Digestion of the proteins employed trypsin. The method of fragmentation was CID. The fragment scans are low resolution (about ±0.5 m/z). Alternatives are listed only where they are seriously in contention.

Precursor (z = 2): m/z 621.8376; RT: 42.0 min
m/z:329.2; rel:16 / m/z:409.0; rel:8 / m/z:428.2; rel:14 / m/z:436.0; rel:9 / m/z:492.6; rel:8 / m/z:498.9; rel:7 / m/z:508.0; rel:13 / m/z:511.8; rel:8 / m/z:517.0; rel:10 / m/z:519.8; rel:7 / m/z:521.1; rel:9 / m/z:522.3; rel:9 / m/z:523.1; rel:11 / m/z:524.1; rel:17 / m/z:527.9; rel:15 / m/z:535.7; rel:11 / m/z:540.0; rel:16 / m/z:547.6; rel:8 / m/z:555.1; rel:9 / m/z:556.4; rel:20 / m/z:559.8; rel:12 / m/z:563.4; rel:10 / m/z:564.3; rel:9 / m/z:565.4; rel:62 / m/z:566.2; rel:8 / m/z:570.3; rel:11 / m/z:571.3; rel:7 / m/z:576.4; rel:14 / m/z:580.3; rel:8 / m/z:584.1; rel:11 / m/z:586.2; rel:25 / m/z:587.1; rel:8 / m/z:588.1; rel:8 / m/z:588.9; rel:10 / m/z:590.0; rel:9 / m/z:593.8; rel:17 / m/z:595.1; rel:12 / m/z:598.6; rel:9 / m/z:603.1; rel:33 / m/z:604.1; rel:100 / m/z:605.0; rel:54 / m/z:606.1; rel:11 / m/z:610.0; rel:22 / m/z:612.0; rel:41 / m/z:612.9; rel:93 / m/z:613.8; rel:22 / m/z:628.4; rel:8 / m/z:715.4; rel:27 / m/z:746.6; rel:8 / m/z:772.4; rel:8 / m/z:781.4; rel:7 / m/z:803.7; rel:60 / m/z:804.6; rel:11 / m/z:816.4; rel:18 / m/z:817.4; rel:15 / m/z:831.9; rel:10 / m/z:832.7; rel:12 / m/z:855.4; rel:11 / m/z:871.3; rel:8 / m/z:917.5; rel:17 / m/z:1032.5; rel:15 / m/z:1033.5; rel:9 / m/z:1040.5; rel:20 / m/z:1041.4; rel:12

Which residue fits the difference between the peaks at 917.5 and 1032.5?
A difference of 115.0 is observed; it matches aspartate (D), residue mass 115.0.

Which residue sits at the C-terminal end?
Arginine, R.

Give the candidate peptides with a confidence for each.
LPDTTSSLVGPR
Match probability: 99%

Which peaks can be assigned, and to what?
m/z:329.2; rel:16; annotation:y3 / m/z:409.0; rel:8; annotation:? / m/z:428.2; rel:14; annotation:y4 / m/z:436.0; rel:9; annotation:? / m/z:492.6; rel:8; annotation:? / m/z:498.9; rel:7; annotation:? / m/z:508.0; rel:13; annotation:? / m/z:511.8; rel:8; annotation:? / m/z:517.0; rel:10; annotation:? / m/z:519.8; rel:7; annotation:? / m/z:521.1; rel:9; annotation:? / m/z:522.3; rel:9; annotation:? / m/z:523.1; rel:11; annotation:? / m/z:524.1; rel:17; annotation:? / m/z:527.9; rel:15; annotation:? / m/z:535.7; rel:11; annotation:? / m/z:540.0; rel:16; annotation:? / m/z:547.6; rel:8; annotation:? / m/z:555.1; rel:9; annotation:? / m/z:556.4; rel:20; annotation:? / m/z:559.8; rel:12; annotation:? / m/z:563.4; rel:10; annotation:? / m/z:564.3; rel:9; annotation:? / m/z:565.4; rel:62; annotation:y11++ / m/z:566.2; rel:8; annotation:? / m/z:570.3; rel:11; annotation:? / m/z:571.3; rel:7; annotation:? / m/z:576.4; rel:14; annotation:? / m/z:580.3; rel:8; annotation:? / m/z:584.1; rel:11; annotation:? / m/z:586.2; rel:25; annotation:? / m/z:587.1; rel:8; annotation:? / m/z:588.1; rel:8; annotation:? / m/z:588.9; rel:10; annotation:? / m/z:590.0; rel:9; annotation:? / m/z:593.8; rel:17; annotation:? / m/z:595.1; rel:12; annotation:? / m/z:598.6; rel:9; annotation:? / m/z:603.1; rel:33; annotation:? / m/z:604.1; rel:100; annotation:? / m/z:605.0; rel:54; annotation:? / m/z:606.1; rel:11; annotation:? / m/z:610.0; rel:22; annotation:? / m/z:612.0; rel:41; annotation:? / m/z:612.9; rel:93; annotation:precursor-H2O++ / m/z:613.8; rel:22; annotation:? / m/z:628.4; rel:8; annotation:y6 / m/z:715.4; rel:27; annotation:y7 / m/z:746.6; rel:8; annotation:? / m/z:772.4; rel:8; annotation:? / m/z:781.4; rel:7; annotation:? / m/z:803.7; rel:60; annotation:? / m/z:804.6; rel:11; annotation:? / m/z:816.4; rel:18; annotation:y8 / m/z:817.4; rel:15; annotation:? / m/z:831.9; rel:10; annotation:? / m/z:832.7; rel:12; annotation:? / m/z:855.4; rel:11; annotation:? / m/z:871.3; rel:8; annotation:? / m/z:917.5; rel:17; annotation:y9 / m/z:1032.5; rel:15; annotation:y10 / m/z:1033.5; rel:9; annotation:y10 13C / m/z:1040.5; rel:20; annotation:? / m/z:1041.4; rel:12; annotation:?

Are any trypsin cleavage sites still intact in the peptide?
Count: 0.

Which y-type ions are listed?
y3, y4, y6, y7, y8, y9, y10 and y11.

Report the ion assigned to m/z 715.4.
mz=715.4; ion=y7; description=the last 7 residues (SSLVGPR), charge 1+